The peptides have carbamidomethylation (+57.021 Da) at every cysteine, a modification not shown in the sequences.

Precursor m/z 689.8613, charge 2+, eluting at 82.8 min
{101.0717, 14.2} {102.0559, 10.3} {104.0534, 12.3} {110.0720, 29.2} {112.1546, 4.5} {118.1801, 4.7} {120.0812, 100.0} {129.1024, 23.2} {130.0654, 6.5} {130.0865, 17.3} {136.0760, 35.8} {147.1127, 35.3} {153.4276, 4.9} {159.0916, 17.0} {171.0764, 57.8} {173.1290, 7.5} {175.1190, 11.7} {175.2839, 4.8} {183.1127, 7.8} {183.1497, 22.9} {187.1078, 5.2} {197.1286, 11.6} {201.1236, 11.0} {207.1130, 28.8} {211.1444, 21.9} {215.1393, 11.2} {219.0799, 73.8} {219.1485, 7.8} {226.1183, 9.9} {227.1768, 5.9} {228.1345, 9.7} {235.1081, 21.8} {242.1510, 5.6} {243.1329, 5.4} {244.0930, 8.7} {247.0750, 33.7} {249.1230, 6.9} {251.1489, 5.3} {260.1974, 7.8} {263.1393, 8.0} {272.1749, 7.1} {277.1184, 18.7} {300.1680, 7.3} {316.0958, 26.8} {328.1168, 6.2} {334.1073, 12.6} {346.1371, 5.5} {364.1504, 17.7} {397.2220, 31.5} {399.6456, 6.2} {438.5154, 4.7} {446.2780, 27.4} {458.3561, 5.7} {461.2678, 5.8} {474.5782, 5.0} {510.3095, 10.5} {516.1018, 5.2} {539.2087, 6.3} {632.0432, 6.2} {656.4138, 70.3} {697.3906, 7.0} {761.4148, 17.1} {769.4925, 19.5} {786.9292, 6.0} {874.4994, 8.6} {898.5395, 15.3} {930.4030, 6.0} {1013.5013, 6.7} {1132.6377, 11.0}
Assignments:
102.0559	immonium E
104.0534	immonium M
120.0812	immonium F
129.1024	y1-H2O
130.0865	y1-NH3
147.1127	y1
159.0916	immonium W
183.1497	IP-CO internal
207.1130	SF-CO internal
211.1444	IP internal
215.1393	EI-CO internal
219.0799	a2
235.1081	SF internal
243.1329	EI internal
247.0750	b2
249.1230	FE-CO internal
260.1974	y2
277.1184	FE internal
316.0958	b3-H2O
334.1073	b3
346.1371	SFE-H2O internal
364.1504	SFE internal
397.2220	PIW internal
446.2780	y3
510.3095	IPIW internal
656.4138	y5
769.4925	y6
898.5395	y7
1132.6377	y9
Putative peptide: DMSFEIPIWLK
Probability correct: 0.99
Chemical formula: C66H99N13O17S
Precursor mass error: +5.6 ppm
Share of listed intensity explained: 64%
Cleavages seen: 8 of 10
Measured neutral mass: 1377.708 Da
Order not shown by the fragments: D1-M2, P7-I8

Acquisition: The proteins had been digested by trypsin. Ions fragmented via HCD.